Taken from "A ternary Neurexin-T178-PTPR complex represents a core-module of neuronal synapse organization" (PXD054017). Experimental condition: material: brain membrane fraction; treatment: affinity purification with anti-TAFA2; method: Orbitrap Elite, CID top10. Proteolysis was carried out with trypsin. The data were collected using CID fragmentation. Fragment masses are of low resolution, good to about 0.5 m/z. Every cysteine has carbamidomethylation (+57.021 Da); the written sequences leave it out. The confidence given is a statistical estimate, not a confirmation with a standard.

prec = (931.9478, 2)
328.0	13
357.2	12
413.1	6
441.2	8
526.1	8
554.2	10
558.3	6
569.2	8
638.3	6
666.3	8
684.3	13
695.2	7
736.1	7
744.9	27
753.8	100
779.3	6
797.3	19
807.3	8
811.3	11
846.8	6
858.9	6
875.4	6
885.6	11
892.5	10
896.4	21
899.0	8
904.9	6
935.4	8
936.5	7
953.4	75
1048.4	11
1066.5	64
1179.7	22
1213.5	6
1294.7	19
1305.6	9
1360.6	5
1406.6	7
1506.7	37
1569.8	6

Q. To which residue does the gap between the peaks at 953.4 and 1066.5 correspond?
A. It works out to 113.1, which fits leucine or isoleucine (L/I) (residue mass 113.1).

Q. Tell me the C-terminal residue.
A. Lysine, written K.

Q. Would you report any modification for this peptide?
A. No reportable modification.

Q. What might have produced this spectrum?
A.
  IGADPDDILGSNHTYFK - high

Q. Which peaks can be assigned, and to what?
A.
558.3  y4
695.2  y5
896.4  y7
953.4  y8
1066.5  y9
1179.7  y10
1294.7  y11
1506.7  y13
753.8  y13^2
811.3  y14^2
846.8  y15^2
875.4  y16^2
357.2  b4
569.2  b6
684.3  b7
797.3  b8
1305.6  b13
1406.6  b14
1569.8  b15
858.9  b16^2
935.4  y8-H2O
1048.4  y9-H2O
744.9  y13-H2O^2
666.3  b7-H2O
779.3  b8-H2O
892.5  b9-H2O

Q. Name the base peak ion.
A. The peak at m/z 753.8 belongs to y13^2, i.e. the last 13 residues (PDDILGSNHTYFK), charge 2+.